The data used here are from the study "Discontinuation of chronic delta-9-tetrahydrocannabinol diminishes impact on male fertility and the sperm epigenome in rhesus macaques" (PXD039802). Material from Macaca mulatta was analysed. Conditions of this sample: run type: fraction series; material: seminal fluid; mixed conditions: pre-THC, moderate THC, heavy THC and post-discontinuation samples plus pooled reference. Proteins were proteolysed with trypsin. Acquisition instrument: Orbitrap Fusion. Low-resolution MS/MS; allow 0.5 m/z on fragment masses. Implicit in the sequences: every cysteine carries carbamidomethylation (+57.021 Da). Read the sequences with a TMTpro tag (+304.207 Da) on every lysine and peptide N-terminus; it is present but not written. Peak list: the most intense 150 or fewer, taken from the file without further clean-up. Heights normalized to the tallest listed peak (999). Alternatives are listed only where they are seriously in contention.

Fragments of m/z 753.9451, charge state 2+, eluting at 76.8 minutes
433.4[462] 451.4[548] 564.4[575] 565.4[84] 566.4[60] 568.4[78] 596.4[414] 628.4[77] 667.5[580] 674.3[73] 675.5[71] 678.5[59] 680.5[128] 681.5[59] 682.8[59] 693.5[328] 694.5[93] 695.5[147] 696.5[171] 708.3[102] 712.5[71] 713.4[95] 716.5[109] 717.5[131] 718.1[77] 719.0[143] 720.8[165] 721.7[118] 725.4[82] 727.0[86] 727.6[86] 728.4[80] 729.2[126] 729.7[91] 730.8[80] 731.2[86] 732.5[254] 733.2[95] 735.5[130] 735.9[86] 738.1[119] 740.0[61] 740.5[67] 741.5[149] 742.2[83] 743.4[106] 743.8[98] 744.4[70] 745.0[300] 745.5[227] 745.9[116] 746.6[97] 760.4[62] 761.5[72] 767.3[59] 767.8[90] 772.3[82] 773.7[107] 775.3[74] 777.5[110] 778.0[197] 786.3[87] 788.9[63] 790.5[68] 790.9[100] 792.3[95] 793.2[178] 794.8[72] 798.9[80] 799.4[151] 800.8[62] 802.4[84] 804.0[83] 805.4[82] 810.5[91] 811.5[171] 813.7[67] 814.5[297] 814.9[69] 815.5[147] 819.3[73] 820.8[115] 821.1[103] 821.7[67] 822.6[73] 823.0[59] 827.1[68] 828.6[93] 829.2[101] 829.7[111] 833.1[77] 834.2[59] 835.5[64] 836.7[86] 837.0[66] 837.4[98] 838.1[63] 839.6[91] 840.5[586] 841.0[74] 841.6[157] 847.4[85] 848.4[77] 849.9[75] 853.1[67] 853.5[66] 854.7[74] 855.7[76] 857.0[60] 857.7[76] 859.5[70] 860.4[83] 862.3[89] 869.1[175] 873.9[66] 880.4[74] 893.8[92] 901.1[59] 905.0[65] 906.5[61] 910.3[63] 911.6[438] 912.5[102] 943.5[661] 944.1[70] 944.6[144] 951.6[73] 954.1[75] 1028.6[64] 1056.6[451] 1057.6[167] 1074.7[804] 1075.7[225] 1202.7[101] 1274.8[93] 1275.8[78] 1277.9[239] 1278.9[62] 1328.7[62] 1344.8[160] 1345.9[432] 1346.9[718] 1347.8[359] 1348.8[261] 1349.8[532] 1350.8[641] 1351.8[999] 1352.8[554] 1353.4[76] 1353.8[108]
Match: QYAFELK [0.99]
Chemical formula: C59[13C]14H113N11[15N]4O18 | Monoisotopic mass: 1505.8739 Da | Precursor error: +1.2 ppm | Explained intensity: 31% | Bond coverage: 6 of 6 | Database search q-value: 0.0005 | Source protein: Complement component C9 (C9, F7GRY2) | Position in protein: 437-443 | Protein's organism: Macaca mulatta | Observed mass: 1505.876 Da
Ion assignments: 451.4 (y1), 564.4 (y2), 693.5 (y3), 840.5 (y4), 911.6 (y5), 1074.7 (y6), 433.4 (b1), 596.4 (b2), 667.5 (b3), 814.5 (b4), 943.5 (b5), 1056.6 (b6), 822.6 (y4-18), 568.4 (a2), 1028.6 (a6), 745.0 (precursor-18^2+), 565.4 (y2 iso1), 694.5 (y3 iso1), 912.5 (y5 iso1), 1075.7 (y6 iso1)